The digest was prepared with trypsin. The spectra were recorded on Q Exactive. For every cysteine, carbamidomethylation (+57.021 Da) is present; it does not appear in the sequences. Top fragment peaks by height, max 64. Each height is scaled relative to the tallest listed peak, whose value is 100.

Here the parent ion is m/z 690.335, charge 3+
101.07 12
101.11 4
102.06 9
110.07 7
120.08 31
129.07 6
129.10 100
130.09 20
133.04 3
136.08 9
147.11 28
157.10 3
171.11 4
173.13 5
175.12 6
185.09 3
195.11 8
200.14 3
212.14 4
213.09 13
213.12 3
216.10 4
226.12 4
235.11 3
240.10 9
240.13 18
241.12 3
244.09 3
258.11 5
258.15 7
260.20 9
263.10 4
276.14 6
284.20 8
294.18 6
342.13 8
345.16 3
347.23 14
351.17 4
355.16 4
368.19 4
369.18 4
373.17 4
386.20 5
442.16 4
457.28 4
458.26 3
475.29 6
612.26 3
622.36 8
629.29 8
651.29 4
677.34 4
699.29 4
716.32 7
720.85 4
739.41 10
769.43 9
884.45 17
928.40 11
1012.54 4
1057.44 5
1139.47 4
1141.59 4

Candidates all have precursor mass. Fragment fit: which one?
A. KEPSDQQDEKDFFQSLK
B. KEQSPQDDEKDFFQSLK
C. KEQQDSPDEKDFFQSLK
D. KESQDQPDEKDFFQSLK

Best fit: C

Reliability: 99%
Fragment matches: 101.07 -> Q immonium, 101.11 -> a1, 102.06 -> E immonium, 120.08 -> F immonium, 129.10 -> y1-H2O, 130.09 -> y1-NH3, 147.11 -> y1, 185.09 -> b3-NH3(2+), 213.09 -> int(PD), 216.10 -> int(QS), 235.11 -> int(DF-CO), 240.10 -> int(EQ-H2O), 240.13 -> b2-H2O, 241.12 -> b2-NH3, 244.09 -> int(QD), 258.11 -> int(EQ), 258.15 -> b2, 260.20 -> y2, 263.10 -> int(DF), 276.14 -> int(FQ), 342.13 -> int(PDE), 347.23 -> y3, 355.16 -> int(DEK-H2O), 368.19 -> b3-H2O, 369.18 -> b3-NH3, 373.17 -> int(DEK), 386.20 -> b3, 457.28 -> y4-H2O, 458.26 -> y4-NH3, 475.29 -> y4, 612.26 -> b5-NH3, 622.36 -> y5, 629.29 -> b5, 677.34 -> y11(2+), 699.29 -> b6-NH3, 716.32 -> b6, 720.85 -> y12(2+), 769.43 -> y6, 884.45 -> y7, 928.40 -> b8, 1012.54 -> y8, 1057.44 -> b9, 1141.59 -> y9